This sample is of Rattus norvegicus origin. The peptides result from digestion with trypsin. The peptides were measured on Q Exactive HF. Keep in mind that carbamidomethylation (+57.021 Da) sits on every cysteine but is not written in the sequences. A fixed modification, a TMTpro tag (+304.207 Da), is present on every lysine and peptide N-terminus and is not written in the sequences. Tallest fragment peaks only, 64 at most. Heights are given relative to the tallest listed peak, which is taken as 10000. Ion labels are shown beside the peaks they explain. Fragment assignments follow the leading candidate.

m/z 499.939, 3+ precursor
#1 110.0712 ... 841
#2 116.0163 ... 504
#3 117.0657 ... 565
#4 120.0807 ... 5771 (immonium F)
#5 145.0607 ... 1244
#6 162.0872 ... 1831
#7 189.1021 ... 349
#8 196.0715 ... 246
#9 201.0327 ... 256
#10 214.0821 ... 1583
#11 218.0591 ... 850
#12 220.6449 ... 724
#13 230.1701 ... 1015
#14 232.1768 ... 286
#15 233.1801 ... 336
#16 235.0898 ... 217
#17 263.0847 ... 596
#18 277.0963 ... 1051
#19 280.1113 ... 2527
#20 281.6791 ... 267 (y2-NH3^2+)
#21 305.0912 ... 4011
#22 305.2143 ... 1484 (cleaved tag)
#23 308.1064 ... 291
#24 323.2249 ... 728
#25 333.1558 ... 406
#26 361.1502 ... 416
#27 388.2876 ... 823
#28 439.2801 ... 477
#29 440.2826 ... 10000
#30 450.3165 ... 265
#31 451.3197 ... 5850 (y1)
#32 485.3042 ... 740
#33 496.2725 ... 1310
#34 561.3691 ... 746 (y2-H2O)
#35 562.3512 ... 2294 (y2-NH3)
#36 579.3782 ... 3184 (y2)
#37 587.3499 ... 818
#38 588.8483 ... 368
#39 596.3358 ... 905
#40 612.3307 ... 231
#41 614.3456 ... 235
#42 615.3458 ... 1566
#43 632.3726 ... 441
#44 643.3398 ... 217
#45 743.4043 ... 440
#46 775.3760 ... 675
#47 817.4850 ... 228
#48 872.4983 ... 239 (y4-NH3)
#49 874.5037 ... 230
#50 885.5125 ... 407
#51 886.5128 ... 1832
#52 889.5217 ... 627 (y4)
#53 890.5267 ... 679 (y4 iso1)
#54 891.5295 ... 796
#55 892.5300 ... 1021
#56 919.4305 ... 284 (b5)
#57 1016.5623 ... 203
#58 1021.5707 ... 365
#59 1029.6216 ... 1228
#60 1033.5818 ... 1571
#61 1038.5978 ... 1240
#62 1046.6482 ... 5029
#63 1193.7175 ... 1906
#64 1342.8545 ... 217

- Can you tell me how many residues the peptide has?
  7 residues.

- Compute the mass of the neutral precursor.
  1496.795 Da [(m/z − 1.00728) × 3].

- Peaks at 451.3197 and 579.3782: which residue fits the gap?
  Gap of 128.0585 observed, consistent with residue mass 128.0586 for glutamine (Q).

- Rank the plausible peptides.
  SGCFYQK 85%; or none of these 15%

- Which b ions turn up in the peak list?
  b5.